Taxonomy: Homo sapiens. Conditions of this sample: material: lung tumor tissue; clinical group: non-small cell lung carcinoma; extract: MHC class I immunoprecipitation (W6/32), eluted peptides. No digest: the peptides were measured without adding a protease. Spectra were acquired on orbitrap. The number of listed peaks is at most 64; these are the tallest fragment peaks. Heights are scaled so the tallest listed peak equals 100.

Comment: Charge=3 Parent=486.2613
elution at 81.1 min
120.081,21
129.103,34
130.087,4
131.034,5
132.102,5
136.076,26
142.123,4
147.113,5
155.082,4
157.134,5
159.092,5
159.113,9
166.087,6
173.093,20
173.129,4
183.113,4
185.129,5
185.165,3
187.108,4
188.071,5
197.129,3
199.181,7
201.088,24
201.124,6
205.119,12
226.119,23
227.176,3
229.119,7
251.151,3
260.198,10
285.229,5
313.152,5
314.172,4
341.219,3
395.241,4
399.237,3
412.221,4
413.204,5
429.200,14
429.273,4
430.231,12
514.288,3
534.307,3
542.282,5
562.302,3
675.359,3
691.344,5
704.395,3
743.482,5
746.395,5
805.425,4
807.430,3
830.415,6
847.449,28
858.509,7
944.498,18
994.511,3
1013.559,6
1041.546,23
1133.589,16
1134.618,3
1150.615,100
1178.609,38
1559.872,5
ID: RELYERPPHLF, 0.99
Modifications: none | Calculated monoisotopic mass: 1455.7623 Da | Explained intensity: 45% | Bond coverage: 8 of 10 | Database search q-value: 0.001 | Source protein: Unconventional myosin-Id (MYO1D, O94832) | Protein positions: 69-79 | Measured neutral mass: 1455.762 Da
Ion assignments: 1150.615 a9, 1178.609 b9, 847.449 b6, 136.076 immonium Y, 1041.546 b8, 120.081 immonium F, 944.498 b7, 830.415 b6-NH3, 1013.559 a8, 166.087 y1, 691.344 b5, 562.302 b4, 534.307 a4, 399.237 b3